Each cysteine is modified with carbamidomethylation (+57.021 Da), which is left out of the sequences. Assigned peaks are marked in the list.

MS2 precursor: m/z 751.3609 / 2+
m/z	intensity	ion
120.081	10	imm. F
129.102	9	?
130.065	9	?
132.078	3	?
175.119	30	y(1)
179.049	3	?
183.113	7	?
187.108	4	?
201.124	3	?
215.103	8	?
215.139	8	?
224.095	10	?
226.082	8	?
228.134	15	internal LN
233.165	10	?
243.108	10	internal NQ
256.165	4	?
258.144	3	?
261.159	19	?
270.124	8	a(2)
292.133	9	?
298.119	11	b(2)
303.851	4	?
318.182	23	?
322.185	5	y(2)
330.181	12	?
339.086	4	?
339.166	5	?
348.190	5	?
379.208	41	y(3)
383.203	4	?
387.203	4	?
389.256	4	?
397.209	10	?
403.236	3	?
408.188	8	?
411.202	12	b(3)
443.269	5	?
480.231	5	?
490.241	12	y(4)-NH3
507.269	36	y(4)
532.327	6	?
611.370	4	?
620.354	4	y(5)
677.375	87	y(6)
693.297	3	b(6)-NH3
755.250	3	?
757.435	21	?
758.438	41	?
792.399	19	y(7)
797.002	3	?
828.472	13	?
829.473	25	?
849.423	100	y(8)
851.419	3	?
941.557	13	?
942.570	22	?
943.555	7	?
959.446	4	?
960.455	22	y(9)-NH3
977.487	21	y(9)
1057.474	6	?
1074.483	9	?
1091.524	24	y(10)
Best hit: (pyro)-QWLNQGDGIQGFR
Reliability: almost certain
Other possibilities: -
PTMs: cyclisation to pyroglutamate on the N-terminus; Chemical formula: C67H96N20O20; Calculated monoisotopic mass: 1500.7110 Da; Precursor mass error: -2.5 ppm; Intensity explained: 54%; Protein: Transforming growth factor beta-1 proprotein (Tgfb1, P04202); Protein positions: 206-218; Residues the ladder does not order: Q1-W2

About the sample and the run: Organism(s): Mus musculus. Experimental condition: strain: C57BL/6; material: knee joint cartilage; health: osteoarthritis (anterior cruciate ligament transection). Enzyme used for proteolysis: trypsin. Instrument: Q Exactive HF.